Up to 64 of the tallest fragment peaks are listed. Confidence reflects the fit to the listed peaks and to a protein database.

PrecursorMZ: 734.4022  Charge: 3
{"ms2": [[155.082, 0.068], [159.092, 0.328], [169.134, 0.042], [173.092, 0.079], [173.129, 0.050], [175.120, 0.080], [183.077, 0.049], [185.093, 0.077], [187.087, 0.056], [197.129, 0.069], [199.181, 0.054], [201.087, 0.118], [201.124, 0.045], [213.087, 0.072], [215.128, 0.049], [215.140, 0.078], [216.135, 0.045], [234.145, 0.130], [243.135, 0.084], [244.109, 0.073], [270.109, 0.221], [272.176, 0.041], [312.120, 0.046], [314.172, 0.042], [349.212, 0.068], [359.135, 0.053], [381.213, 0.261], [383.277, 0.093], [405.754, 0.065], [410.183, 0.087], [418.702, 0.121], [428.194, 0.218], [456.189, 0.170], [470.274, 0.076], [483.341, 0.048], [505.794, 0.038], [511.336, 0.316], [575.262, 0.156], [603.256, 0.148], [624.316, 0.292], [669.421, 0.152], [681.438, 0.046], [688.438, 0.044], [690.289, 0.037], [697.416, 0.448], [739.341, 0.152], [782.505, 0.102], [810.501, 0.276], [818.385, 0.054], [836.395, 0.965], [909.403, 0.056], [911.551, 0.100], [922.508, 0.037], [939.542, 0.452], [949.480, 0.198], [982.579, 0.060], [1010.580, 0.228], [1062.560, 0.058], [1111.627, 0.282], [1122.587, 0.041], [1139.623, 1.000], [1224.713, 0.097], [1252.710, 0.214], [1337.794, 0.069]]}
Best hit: RIIQWLEAEIIPDGWFSK, probability 0.99
Mods: none
Elemental formula: C105H157N25O27
Theoretical neutral mass: 2200.1681 Da
Intensity explained: 87%
Bond coverage: 13 of 17
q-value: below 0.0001
Source protein: Follistatin-related protein 1 (FSTL1, Q12841)
Taxon: Homo sapiens
Residues the ladder does not order: R1-I3, G14-W15, S17-K18
Fragment assignments: y2 at 234.145, y3 at 381.213, y5 at 624.316, y6 at 739.341, y7 at 836.395, y7^2 at 418.702, y8 at 949.480, y9 at 1062.560, b3 at 383.277, b4 at 511.336, b5 at 697.416, b5^2 at 349.212, b6 at 810.501, b6^2 at 405.754, b7 at 939.542, b7^2 at 470.274, b8 at 1010.580, b8^2 at 505.794, b9 at 1139.623, b10 at 1252.710, y2-H2O at 216.135, y7-H2O at 818.385, y7-NH3^2 at 410.183, b7-NH3 at 922.508, b9-NH3 at 1122.587, a4 at 483.341, a5 at 669.421, a6 at 782.505, a7 at 911.551, a8 at 982.579, a9 at 1111.627, a10 at 1224.713, int(EA-CO) at 173.092, int(EA-H2O) at 183.077, int(PD-CO) at 185.093, int(EA) at 201.087, int(PD) at 213.087, int(LE-CO) at 215.140, int(LE) at 243.135, int(GW) at 244.109, int(PDG) at 270.109, int(LEA) at 314.172, int(DGW) at 359.135, int(PDGW) at 456.189, int(PDGWF) at 603.256, int(PDGWFS) at 690.289, imm W at 159.092

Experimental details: Sample origin: Homo sapiens. The study asks how knockdown of the Rho GTPase-activating protein srGAP1 changes the proteins secreted by MDA-MB-231 breast cancer cells, in relation to metastasis. Conditioned media from control and srGAP1 shRNA knockdown cells were compared by label-free proteomics, with three biological replicates each measured in technical duplicate. Conditions of this sample: strain: MDA-MB-231; material: conditioned medium (secretome); health: breast cancer; time: 48 h conditioning. The proteins underwent trypsin digestion. Spectra were acquired on Q Exactive HF.